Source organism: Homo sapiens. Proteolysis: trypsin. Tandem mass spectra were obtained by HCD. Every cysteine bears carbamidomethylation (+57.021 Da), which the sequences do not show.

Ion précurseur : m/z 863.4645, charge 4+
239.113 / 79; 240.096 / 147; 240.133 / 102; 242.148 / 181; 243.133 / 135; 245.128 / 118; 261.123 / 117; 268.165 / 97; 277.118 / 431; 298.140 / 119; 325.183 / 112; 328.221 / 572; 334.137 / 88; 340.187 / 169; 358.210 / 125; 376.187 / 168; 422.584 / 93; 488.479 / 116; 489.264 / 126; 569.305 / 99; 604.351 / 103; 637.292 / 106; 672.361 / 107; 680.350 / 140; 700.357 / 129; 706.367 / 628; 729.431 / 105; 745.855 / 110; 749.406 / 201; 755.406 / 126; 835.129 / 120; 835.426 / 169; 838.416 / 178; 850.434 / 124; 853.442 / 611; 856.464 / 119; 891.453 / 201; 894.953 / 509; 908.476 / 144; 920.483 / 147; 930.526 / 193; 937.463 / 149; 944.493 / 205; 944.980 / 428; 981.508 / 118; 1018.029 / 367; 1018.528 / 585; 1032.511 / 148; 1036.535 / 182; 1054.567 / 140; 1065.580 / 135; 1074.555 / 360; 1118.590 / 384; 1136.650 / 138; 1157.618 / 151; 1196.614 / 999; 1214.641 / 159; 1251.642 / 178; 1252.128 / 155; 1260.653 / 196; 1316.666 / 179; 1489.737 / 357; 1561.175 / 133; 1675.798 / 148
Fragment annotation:
706.367: y6
853.442: y7
1118.590: y9
1489.737: y12
1675.798: y13
838.416: y13++
894.953: y14++
944.493: y15++
1018.029: y16++
1074.555: y17++
1196.614: y19++
1260.653: y20++
328.221: b3
930.526: b8
1065.580: y17-H2O++
1251.642: y20-H2O++
1252.128: y20-NH3++
245.128: PF internal
277.118: FE internal
358.210: PFL internal
376.187: VFE internal
604.351: PFLFV internal
1018.528: y16++ M+1
Assignment: TLLVFEVQQPFLFVLWDQQHKFPVFMGR as its M+1 isotope - probable
PTMs: none; Formula: C168H245N39O38S; From protein: Plasma protease C1 inhibitor (SERPING1, P05155); Location: 467-494; Order not fixed by the main ion series: T1-L3, V4-Q8, P10-F11, D17-Q19, H20-K21, P23-R28